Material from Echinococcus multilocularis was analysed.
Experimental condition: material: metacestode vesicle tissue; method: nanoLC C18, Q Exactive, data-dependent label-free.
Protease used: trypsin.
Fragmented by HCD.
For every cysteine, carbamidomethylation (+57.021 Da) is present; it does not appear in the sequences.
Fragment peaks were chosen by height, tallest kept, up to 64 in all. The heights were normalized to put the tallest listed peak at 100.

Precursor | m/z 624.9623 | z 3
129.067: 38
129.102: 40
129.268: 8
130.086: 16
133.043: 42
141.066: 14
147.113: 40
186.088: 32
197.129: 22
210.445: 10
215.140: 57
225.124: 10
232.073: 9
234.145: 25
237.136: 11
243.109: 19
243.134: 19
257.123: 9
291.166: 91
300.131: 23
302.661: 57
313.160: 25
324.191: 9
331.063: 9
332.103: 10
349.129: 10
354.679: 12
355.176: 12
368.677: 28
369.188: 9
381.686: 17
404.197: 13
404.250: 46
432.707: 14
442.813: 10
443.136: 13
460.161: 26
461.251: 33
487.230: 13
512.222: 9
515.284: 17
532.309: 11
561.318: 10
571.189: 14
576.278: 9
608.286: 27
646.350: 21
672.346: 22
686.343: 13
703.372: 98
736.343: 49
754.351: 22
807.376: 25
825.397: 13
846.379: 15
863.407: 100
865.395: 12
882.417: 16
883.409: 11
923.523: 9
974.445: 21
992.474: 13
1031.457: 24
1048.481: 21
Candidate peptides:
1) ELVHM[Oxidation]QAGQCGNQIGSK - confident
Elemental formula: C75H125N25O27S2
Mass error: +1.7 ppm
Protein match: Tubulin beta-3 chain (TUB-3, Q9NFZ5)
Protein's organism: Echinococcus multilocularis
Residues the ladder does not order: E1-L2, V3-Q6
Ions assigned:
mz,ion
129.07,int. AG
129.10,y1-H2O+
130.09,y1-NH3+
133.04,immonium C(cam)
147.11,y1+
186.09,int. GQ
215.14,a2+
225.12,b2-H2O+
234.15,y2+
237.14,int. VH
243.11,int. NQ
243.13,b2+
257.12,int. QAG
291.17,y3+
300.13,int. GNQ
324.19,b3-H2O+
332.10,int. CGN
368.68,b6-H2O++
404.20,b7-H2O++
404.25,y4+
432.71,b8-H2O++
460.16,int. QCGN
461.25,b4-H2O+
487.23,y9-H2O++
515.28,y5-NH3+
532.31,y5+
608.29,b5-H2O+
646.35,y6+
686.34,y7-NH3+
703.37,y7+
736.34,b6-H2O+
754.35,b6+
807.38,b7-H2O+
825.40,b7+
846.38,y8-NH3+
863.41,y8+
865.40,b8-NH3+
882.42,b8+
974.45,y9-NH3+
992.47,b9-H2O+
1031.46,y10-NH3+
1048.48,y10+